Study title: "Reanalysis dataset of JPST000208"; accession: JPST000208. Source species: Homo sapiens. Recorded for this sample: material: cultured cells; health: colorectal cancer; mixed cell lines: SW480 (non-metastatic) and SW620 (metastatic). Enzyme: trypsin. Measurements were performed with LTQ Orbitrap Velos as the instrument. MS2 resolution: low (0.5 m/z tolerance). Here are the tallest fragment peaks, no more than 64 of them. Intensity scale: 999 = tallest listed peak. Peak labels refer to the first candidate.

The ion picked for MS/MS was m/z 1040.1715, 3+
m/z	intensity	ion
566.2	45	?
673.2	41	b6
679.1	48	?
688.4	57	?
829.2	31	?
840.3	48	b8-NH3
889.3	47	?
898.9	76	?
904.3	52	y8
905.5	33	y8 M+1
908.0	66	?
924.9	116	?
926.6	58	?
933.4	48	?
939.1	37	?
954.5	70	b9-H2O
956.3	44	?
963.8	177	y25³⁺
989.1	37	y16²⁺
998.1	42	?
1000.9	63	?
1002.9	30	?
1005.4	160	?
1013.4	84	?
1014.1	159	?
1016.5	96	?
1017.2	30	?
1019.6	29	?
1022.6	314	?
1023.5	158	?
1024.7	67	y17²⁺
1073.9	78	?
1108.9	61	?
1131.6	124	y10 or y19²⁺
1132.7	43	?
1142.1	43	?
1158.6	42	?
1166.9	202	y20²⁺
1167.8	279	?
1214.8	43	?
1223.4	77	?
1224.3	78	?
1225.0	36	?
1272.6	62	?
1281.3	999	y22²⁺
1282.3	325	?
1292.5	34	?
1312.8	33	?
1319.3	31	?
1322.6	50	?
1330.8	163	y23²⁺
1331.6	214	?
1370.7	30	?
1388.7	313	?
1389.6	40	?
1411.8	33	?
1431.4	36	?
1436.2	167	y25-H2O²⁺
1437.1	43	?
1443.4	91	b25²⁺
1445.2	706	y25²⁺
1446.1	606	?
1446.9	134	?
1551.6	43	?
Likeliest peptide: TQNDVDIADVAYYFEKDVKGESLFHSK, 90%
Calculated mass: 3117.4931 Da
Precursor error: -0.1 ppm
Backbone bonds with an ion: 9 of 26
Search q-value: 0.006
From protein: Epithelial cell adhesion molecule (EPCAM, P16422)
Residues the ladder does not order: T1-Q2, N3-D4, A8-V10, Y12-K19, G20-H25, S26-K27